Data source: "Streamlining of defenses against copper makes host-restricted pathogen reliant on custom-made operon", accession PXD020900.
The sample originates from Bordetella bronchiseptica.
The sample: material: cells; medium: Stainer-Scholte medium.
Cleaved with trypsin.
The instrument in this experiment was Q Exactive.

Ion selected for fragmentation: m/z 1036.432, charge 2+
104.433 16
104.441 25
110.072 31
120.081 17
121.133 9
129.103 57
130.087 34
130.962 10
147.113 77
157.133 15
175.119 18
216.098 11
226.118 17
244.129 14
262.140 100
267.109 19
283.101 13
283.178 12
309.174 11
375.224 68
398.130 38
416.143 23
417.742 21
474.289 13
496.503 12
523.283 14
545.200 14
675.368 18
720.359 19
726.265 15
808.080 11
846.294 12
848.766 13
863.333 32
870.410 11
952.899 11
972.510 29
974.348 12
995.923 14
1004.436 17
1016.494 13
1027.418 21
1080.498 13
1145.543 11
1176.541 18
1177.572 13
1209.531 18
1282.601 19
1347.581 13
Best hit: EGNDFYHEM(ox)EESNVLDK [almost certain]
Share of listed intensity explained: 63%
From protein: ATP synthase subunit beta (atpD, Q7WEM9)
Position in protein: 191-207
Organism: Bordetella bronchiseptica
Identified fragments:
ion	m/z
y1	147.113
y2	262.140
y3	375.224
y4	474.289
y6	675.368
y9	1080.498
y10	1209.531
b4	416.143
b7	863.333
y1-H2O	129.103
y1-NH3	130.087
y2-H2O	244.129
y9-CH4SO	1016.494
y11-CH4SO	1282.601
b3-H2O	283.101
b4-H2O	398.130
b5-H2O	545.200
parent-CH4SO²⁺	1004.436
parent-H2O²⁺	1027.418
internal-HE	267.109
imm. H	110.072
imm. F	120.081